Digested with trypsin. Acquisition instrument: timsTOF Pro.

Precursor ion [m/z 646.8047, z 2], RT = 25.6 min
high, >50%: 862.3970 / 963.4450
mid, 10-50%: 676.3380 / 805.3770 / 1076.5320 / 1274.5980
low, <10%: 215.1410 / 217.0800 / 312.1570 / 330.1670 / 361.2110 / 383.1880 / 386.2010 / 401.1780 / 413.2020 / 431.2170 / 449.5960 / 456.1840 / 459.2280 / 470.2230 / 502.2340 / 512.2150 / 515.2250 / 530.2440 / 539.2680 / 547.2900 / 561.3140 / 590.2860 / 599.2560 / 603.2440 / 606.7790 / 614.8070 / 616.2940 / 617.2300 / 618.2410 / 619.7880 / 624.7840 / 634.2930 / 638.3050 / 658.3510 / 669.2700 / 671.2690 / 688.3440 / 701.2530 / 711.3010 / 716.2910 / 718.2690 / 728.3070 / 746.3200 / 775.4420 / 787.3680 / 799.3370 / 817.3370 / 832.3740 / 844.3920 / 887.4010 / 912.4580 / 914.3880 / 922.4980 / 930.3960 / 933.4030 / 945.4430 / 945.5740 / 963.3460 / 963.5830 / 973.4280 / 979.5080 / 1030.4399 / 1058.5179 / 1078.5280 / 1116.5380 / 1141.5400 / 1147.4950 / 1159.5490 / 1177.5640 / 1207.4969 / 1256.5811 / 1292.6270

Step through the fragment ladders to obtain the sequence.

The precursor ion (m/z 646.8047, charge 2+) has a neutral mass of 1291.595 Da.

We read the y series from the C-terminus, starting from water plus a proton (19.018):
y? 361.2110: +342.1932 = possibly R + W
y? 547.2900: +186.0790 = W
y? 676.3380: +129.0480 = E
y? 805.3770: +129.0390 = E
y? 862.3970: +57.0200 = G
y? 963.4450: +101.0480 = T
y? 1076.5320: +113.0870 = L/I
y? 1177.5640: +101.0320 = T
MH+ exceeds the last y ion by 115.04, corresponding to D

From a start of one proton (1.007), the b ions read from the N-terminal end:
b2 217.0800: +216.0727 = possibly D + T, or E + S
b3 330.1670: +113.0870 = L/I
b4 431.2170: +101.0500 = T
b? 746.3200: +315.1030 = possibly E + W

So far the sequence reads DTLTGEEW{342.1932}, with masses in place of the unread parts. Read L as L or I.

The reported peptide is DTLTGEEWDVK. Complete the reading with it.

- DVK: calculated 342.190, observed 342.1932
Its calculated mass is 1291.593 Da, and the precursor gives 1291.595.

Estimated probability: 0.99
Fragment matches:
  361.2110 y3
  547.2900 y4
  676.3380 y5
  805.3770 y6
  862.3970 y7
  963.4450 y8
  1076.5320 y9
  1177.5640 y10
  217.0800 b2
  330.1670 b3
  431.2170 b4
  746.3200 b7
  787.3680 y6-H2O
  844.3920 y7-H2O
  945.4430 y8-H2O
  1058.5179 y9-H2O
  1159.5490 y10-H2O
  312.1570 b3-H2O
  413.2020 b4-H2O
  470.2230 b5-H2O
  728.3070 b7-H2O
  914.3880 b8-H2O
  215.1410 int TL